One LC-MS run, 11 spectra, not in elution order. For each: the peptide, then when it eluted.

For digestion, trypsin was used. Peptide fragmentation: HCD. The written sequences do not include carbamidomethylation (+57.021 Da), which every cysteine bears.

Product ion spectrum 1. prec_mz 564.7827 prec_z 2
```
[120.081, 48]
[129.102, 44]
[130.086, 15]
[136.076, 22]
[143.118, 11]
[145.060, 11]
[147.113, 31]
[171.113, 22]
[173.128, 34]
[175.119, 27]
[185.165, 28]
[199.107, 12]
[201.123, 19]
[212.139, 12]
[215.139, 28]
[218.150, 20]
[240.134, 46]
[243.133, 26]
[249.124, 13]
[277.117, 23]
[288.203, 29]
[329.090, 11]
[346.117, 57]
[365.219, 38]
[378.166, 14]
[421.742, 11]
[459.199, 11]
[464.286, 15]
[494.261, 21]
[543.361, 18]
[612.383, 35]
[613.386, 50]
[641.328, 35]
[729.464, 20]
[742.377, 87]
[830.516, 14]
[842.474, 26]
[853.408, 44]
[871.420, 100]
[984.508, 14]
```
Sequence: GSIETFEFAK
Confidence in the match: confident, 99%
Competing matches: n/a
Fragment annotation:
F immonium 120.08
y_1-H2O 129.10
y_1-NH3 130.09
b_2 145.06
y_1 147.11
y_2-NH3 201.12
int IE-CO 215.14
y_2 218.15
b_3-H2O 240.13
int IE 243.13
int TF 249.12
int FE 277.12
y_3 365.22
int ETF 378.17
y_4 494.26
y_5 641.33
y_6 742.38
y_7-H2O 853.41
y_7 871.42
y_8 984.51
Retention time: 35.6 min

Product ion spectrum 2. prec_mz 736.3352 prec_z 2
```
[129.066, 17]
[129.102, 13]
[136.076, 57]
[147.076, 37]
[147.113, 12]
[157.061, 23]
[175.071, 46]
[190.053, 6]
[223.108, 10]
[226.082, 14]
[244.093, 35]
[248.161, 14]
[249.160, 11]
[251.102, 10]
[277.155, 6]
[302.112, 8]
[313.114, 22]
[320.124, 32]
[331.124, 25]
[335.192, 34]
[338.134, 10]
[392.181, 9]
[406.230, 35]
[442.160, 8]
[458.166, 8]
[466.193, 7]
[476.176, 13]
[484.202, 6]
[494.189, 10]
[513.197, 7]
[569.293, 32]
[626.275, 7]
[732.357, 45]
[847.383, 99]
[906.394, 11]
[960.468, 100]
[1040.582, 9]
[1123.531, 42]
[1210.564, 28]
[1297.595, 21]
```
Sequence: SSSSYLDYYASTK
Confidence in the match: confident, 99%
Competing matches: n/a
Fragment annotation:
y_1-H2O 129.10
Y immonium 136.08
a_2 147.08
y_1 147.11
b_2-H2O 157.06
b_2 175.07
int SY-CO 223.11
b_3-H2O 244.09
y_2 248.16
int YL-CO 249.16
int SY 251.10
int YL 277.16
int SSY-H2O 320.12
b_4-H2O 331.12
y_3 335.19
int SSY 338.13
int YLD 392.18
y_4 406.23
int DYY 442.16
b_5-H2O 494.19
int DYYA 513.20
y_5 569.29
y_6 732.36
y_7 847.38
y_8 960.47
y_9 1123.53
y_10 1210.56
y_11 1297.60
Retention time: 29.8 min

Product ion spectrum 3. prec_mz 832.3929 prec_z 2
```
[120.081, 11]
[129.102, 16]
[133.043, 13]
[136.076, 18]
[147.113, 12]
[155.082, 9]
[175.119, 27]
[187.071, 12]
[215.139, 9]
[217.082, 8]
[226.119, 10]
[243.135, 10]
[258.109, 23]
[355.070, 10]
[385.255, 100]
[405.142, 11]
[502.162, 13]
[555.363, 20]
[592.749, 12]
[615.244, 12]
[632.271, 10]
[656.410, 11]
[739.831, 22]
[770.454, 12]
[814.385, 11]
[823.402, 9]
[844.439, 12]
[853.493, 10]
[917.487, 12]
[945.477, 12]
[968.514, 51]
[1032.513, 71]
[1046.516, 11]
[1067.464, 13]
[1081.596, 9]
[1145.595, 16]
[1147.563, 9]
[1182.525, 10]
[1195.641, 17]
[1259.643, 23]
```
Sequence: GEAM(ox)NIDM(ox)NTGLPIR
Confidence in the match: confident, 99%
Competing matches: n/a
Fragment annotation:
y_1 175.12
b_2 187.07
b_3 258.11
y_3 385.26
b_4 405.14
b_5-NH3 502.16
y_5 555.36
b_6-NH3 615.24
b_6 632.27
y_6 656.41
y_7 770.45
y_8-CH4SO 853.49
y_8 917.49
y_9-CH4SO 968.51
y_9 1032.51
y_10-CH4SO 1081.60
y_10 1145.60
y_11-CH4SO 1195.64
y_11 1259.64
Retention time: 32.1 min

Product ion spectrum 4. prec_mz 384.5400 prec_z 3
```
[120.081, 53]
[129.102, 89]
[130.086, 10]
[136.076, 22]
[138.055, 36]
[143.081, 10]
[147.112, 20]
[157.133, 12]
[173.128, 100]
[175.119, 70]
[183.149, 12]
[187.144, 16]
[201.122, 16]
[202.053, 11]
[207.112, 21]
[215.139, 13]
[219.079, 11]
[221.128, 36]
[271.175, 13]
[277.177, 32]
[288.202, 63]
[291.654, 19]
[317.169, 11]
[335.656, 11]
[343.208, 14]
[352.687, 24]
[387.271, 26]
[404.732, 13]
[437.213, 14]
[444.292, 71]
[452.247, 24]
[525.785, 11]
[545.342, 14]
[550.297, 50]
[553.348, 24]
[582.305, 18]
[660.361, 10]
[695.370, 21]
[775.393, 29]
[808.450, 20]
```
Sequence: TFKDDTGVLR
Confidence in the match: confident, 99%
Competing matches: n/a
Fragment annotation:
F immonium 120.08
y_1 175.12
a_2 221.13
y_2-NH3 271.18
y_2 288.20
y_3 387.27
y_4 444.29
y_8²⁺ 452.25
y_9²⁺ 525.79
y_5 545.34
y_6 660.36
y_7 775.39
Retention time: 17.6 min

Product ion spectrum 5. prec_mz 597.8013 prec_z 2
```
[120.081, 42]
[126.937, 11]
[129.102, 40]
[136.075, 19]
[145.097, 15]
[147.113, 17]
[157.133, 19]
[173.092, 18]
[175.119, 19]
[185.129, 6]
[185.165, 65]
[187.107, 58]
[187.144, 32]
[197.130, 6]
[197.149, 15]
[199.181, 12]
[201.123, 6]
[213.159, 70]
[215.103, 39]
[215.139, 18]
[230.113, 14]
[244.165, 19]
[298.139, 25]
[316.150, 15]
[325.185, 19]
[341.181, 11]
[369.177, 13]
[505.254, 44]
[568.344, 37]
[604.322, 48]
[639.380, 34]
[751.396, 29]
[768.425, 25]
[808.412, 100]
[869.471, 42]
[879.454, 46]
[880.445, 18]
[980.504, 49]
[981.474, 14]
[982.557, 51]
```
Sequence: DVTAGFVGCIR
Confidence in the match: confident, 99%
Competing matches: n/a
Fragment annotation:
F immonium 120.08
int TA-CO 145.10
int TA 173.09
y_1 175.12
a_2 187.11
int VT 201.12
b_2 215.10
int TAG 230.11
b_3-H2O 298.14
b_3 316.15
b_4-H2O 369.18
y_4 505.25
y_5 604.32
y_6 751.40
y_7 808.41
y_8 879.45
y_9 980.50
Retention time: 41.7 min

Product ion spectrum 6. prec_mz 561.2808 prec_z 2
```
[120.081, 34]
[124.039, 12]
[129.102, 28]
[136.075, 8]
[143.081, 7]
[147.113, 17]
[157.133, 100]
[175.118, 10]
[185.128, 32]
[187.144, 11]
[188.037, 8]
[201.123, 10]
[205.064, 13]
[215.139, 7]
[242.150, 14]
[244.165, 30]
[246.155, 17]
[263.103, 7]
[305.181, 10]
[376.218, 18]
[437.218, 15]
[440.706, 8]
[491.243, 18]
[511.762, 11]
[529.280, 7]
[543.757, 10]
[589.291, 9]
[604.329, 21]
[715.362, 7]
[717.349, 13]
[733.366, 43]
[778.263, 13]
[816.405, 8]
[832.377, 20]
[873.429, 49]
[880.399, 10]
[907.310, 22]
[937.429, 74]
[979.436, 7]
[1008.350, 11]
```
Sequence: ALGM(ox)ELDASAK
Confidence in the match: confident, 99%
Competing matches: n/a
Fragment annotation:
y_1-H2O 129.10
y_1 147.11
a_2 157.13
b_2 185.13
y_2-NH3 201.12
int GM(ox) 205.06
b_3 242.15
y_3 305.18
y_4 376.22
y_8²⁺ 440.71
y_5 491.24
precursor-CH4SO²⁺ 529.28
y_6 604.33
y_7-H2O 715.36
y_7 733.37
y_8-CH4SO 816.41
y_9-CH4SO 873.43
y_8 880.40
y_9 937.43
Retention time: 19.3 min

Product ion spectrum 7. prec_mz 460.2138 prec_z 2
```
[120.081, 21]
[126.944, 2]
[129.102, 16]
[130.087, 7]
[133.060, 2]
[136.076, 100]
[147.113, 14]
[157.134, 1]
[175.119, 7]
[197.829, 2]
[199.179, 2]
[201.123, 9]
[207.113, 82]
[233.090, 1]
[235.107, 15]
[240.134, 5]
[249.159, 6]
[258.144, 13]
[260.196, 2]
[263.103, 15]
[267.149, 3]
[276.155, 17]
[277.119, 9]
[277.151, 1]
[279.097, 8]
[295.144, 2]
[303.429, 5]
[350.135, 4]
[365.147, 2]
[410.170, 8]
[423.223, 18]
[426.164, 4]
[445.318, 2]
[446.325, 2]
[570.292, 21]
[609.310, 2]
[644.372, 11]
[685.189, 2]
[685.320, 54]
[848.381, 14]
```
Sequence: AYDFFEK
Confidence in the match: confident, 99%
Competing matches: n/a
Fragment annotation:
F immonium 120.08
y_1-H2O 129.10
y_1-NH3 130.09
Y immonium 136.08
y_1 147.11
a_2 207.11
b_2 235.11
y_2-H2O 258.14
int DF 263.10
int FF-CO 267.15
y_2 276.16
int FE 277.12
int YD 279.10
int FF 295.14
b_3 350.14
int DFF 410.17
y_3 423.22
int YDF 426.16
y_4 570.29
y_5 685.32
y_6 848.38
Retention time: 32.4 min

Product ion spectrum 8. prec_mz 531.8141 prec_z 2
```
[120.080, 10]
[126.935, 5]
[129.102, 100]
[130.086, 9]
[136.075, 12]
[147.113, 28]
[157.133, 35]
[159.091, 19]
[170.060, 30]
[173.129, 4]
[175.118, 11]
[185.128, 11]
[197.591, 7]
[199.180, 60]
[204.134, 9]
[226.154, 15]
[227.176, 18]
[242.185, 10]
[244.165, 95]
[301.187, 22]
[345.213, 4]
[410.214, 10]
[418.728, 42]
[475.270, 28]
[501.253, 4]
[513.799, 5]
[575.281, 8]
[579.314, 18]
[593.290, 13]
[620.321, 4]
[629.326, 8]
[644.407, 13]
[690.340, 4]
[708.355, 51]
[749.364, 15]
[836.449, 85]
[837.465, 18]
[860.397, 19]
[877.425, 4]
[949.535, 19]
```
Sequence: ILKEFSTPK
Confidence in the match: confident, 99%
Competing matches: n/a
Fragment annotation:
F immonium 120.08
y_1-H2O 129.10
y_1-NH3 130.09
y_1 147.11
a_2 199.18
y_2-H2O 226.15
b_2 227.18
int LK 242.19
y_2 244.17
y_3 345.21
y_7-NH3²⁺ 410.21
y_7²⁺ 418.73
y_8²⁺ 475.27
y_5 579.31
y_6-H2O 690.34
y_6 708.36
y_7 836.45
y_8 949.54
Retention time: 17.3 min

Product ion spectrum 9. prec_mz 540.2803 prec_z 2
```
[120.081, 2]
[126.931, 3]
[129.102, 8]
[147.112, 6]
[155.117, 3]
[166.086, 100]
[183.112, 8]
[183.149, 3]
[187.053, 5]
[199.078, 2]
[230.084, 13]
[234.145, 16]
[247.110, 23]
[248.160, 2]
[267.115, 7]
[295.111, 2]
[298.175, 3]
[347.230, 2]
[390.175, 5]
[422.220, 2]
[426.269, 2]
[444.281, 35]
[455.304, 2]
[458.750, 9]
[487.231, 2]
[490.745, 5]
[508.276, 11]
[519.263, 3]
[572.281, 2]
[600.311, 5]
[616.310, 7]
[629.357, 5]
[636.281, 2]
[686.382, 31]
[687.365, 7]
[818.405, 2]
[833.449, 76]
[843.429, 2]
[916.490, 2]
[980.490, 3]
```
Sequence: VM(ox)FGGQPISK
Confidence in the match: confident, 99%
Competing matches: n/a
Fragment annotation:
F immonium 120.08
y_1-H2O 129.10
y_1 147.11
b_2-CH4SO 183.11
y_2 234.15
b_2 247.11
int M(ox)F-CO 267.12
int M(ox)F 295.11
int PIS 298.18
y_3 347.23
int FGGQ 390.18
y_4-H2O 426.27
y_4 444.28
y_9-CH4SO²⁺ 458.75
y_9²⁺ 490.75
b_6-CH4SO 572.28
y_6 629.36
b_6 636.28
y_7 686.38
y_8 833.45
y_9-CH4SO 916.49
y_9 980.49
Retention time: 21.0 min

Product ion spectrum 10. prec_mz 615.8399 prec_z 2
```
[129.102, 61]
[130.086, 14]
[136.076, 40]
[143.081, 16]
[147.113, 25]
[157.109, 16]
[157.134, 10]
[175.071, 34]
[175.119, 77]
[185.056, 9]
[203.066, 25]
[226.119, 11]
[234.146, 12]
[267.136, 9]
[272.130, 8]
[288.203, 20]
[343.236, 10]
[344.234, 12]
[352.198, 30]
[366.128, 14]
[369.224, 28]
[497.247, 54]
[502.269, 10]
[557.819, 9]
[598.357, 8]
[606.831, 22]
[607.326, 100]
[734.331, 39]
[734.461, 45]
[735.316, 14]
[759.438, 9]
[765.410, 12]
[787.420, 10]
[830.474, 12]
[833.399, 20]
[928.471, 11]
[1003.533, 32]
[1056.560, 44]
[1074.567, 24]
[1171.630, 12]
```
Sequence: RAPGDLNFGKR
Confidence in the match: confident, 98%
Competing matches: n/a
Fragment annotation:
y_1-H2O 157.11
y_1 175.12
int APG 226.12
b_5 497.25
y_9²⁺ 502.27
precursor-H2O²⁺ 606.83
precursor-NH3²⁺ 607.33
b_9 928.47
y_9 1003.53
b_10 1056.56
y_10 1074.57
Retention time: 9.9 min

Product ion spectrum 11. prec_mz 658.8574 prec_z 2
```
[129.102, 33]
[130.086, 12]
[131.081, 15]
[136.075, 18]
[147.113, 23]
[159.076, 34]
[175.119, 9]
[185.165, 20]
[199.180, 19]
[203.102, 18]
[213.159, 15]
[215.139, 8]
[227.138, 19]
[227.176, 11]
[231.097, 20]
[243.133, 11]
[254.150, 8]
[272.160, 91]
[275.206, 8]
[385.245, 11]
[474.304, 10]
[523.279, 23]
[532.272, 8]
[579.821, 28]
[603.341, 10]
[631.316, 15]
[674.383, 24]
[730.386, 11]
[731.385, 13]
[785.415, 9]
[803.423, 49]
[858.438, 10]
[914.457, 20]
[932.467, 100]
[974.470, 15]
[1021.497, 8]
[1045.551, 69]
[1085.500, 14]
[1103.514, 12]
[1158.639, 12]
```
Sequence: SALLEEAEQAKK
Confidence in the match: confident, 99%
Competing matches: n/a
Fragment annotation:
y_1-H2O 129.10
y_1-NH3 130.09
a_2 131.08
y_1 147.11
b_2 159.08
int LL-CO 199.18
int LE-CO 215.14
int LL 227.18
int LE 243.13
b_3-H2O 254.15
b_3 272.16
y_2 275.21
b_4 385.25
y_4 474.30
y_9²⁺ 523.28
y_10²⁺ 579.82
y_5 603.34
y_6 674.38
y_7-H2O 785.42
y_7 803.42
y_8-H2O 914.46
y_8 932.47
y_9 1045.55
y_10 1158.64
Retention time: 17.0 min